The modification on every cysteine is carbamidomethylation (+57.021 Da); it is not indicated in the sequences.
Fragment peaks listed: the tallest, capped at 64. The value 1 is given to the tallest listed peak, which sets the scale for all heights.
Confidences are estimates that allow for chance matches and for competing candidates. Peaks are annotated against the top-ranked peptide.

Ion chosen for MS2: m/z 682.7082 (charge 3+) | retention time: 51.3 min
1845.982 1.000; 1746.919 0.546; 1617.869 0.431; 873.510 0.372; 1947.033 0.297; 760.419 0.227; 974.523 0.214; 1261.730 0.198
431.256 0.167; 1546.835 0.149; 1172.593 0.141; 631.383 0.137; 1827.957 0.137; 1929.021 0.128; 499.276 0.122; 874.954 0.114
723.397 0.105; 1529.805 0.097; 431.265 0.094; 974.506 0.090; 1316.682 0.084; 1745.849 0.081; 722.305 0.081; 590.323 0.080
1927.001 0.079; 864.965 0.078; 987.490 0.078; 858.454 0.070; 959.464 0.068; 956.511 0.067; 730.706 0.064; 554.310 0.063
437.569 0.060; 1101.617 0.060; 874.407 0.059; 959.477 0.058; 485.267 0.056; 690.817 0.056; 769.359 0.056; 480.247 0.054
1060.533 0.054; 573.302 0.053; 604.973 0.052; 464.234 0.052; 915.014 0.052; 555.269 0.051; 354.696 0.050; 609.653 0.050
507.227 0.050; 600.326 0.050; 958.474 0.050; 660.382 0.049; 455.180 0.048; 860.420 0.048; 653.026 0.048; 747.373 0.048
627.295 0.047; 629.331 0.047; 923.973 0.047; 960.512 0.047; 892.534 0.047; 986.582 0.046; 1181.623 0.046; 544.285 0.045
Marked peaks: [(431.265, "y4"), (631.383, "y6"), (760.419, "y7"), (873.510, "y8"), (986.582, "y9"), (1101.617, "y10"), (723.397, "y13++"), (1546.835, "y14"), (1617.869, "y15"), (1746.919, "y16"), (1845.982, "y17"), (1947.033, "y18"), (858.454, "b8"), (1060.533, "b10"), (864.965, "b16++"), (1529.805, "y14-NH3"), (1827.957, "y17-H2O"), (1929.021, "y18-H2O"), (464.234, "b9-H2O++")]
Call: VTVEATEKSDILESLLNGK
P(correct): 99%
Monoisotopic mass: 2045.0892 Da; Mass error: +6.6 ppm; Bond coverage: 14 of 18; Taxon: Chryseobacterium nematophagum; Precursor neutral mass: 2045.103 Da

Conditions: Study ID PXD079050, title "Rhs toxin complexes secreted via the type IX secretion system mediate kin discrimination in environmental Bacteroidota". The sample is from Chryseobacterium nematophagum. Sample conditions: material: culture supernatant (secreted proteins); time: overnight culture; extract: TCA precipitation. The digesting enzyme was trypsin. MS/MS acquired on timsTOF HT.